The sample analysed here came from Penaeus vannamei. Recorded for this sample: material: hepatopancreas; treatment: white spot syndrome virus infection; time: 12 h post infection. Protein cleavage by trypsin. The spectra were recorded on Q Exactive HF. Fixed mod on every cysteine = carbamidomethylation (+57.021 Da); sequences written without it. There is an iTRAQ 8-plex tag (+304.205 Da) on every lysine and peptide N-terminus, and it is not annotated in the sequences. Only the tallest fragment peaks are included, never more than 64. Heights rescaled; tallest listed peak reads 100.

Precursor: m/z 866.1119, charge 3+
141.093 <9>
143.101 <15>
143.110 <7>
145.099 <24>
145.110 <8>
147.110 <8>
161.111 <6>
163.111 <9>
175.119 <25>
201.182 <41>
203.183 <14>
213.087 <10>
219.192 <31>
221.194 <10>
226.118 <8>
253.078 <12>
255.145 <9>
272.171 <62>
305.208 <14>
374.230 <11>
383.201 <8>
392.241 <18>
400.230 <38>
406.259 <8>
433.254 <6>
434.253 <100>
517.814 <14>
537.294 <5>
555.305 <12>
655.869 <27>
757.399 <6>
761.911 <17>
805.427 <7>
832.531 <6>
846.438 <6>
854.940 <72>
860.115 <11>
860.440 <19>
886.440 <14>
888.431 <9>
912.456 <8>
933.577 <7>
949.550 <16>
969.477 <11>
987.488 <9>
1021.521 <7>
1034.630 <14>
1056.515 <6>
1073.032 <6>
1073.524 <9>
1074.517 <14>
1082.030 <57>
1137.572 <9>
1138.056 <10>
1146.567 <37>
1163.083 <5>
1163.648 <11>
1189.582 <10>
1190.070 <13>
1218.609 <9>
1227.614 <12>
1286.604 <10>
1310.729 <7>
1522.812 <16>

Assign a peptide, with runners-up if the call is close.
SYTTETSPDFETTKPQR
Posterior probability: 0.98
Other possibilities: nothing close

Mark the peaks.
y3+ = 400.230, y8++ = 655.869, y1+ = 175.119, parent-NH3+++ = 860.440, b1+ = 392.241, y10++ = 761.911, y10+ = 1522.812, b5+ = 886.440, b7+ = 1074.517, y6++ = 517.814, y6+ = 1034.630, b2+ = 555.305, y7+ = 1163.648, b6-H2O+ = 969.477, parent-H2O+++ = 860.115, b9+ = 1286.604, b6+ = 987.488, y3-NH3+ = 383.201, y5+ = 933.577, y11++ = 805.427, y8+ = 1310.729, y15++ = 1021.521, b7-H2O+ = 1056.515, b4+ = 757.399, y4+ = 832.531, b2-H2O+ = 537.294

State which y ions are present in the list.
y1, y3, y4, y5, y6, y7, y8, y10, y11 and y15.

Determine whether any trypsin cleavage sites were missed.
None.

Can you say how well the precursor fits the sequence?
Taking 866.1165 as the calculated m/z, the error equals -5.4 ppm.

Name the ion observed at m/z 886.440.
Assignment for m/z 886.440: b5+, i.e. the first 5 residues (SYTTE), charge 1+.